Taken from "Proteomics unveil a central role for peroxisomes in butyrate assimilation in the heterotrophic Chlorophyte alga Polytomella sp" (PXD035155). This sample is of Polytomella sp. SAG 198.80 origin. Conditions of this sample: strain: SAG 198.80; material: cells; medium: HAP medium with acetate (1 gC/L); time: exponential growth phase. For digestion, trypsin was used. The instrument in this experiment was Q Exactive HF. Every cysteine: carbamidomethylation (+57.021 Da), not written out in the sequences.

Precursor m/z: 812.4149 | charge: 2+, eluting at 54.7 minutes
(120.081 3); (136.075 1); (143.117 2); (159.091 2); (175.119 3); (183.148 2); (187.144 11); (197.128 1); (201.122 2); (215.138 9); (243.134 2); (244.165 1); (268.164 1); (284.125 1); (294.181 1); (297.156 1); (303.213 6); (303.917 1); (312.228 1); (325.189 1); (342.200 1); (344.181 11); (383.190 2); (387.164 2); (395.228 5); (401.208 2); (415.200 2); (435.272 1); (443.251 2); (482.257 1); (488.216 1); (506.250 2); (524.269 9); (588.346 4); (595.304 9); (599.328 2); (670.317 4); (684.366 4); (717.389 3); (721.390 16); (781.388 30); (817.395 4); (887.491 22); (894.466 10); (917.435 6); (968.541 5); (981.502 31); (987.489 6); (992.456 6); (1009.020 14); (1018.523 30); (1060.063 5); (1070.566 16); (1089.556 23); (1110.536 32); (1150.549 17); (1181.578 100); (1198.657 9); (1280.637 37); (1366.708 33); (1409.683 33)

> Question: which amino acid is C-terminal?
It is lysine (K).

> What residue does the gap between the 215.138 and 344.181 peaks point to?
A gap of 129.043 fits glutamate (E), residue mass 129.043.

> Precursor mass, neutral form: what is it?
(m/z − 1.00728) × 2 = 1622.815 Da.

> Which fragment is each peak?
* 294.181 = y2 +FK
* 395.228 = y3 +T
* 524.269 = y4 +E
* 595.304 = y5 +A
* 781.388 = y6 +W
* 894.466 = y7 +I
* 981.502 = y8 +S
* 1110.536 = y9 +E
* 1181.578 = y10 +A
* 1280.637 = y11 +V
* 1409.683 = y12 +E
* 215.138 = b2 +TL
* 344.181 = b3 +E
* 443.251 = b4 +V
* 482.257 = y8-H2O^2
* 197.128 = b2-H2O
* 187.144 = a2
* 201.122 = int(SI)
* 243.134 = int(LE)
* 342.200 = int(LEV)
* 387.164 = int(WAE)
* 488.216 = int(WAET)
* 120.081 = imm F
* 159.091 = imm W

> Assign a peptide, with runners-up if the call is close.
TLEVAESIWAETFK
Confidence in the match: confident

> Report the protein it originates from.
Fructose-bisphosphate aldolase (A6XGS0, Polytomella parva), residues 27 to 40.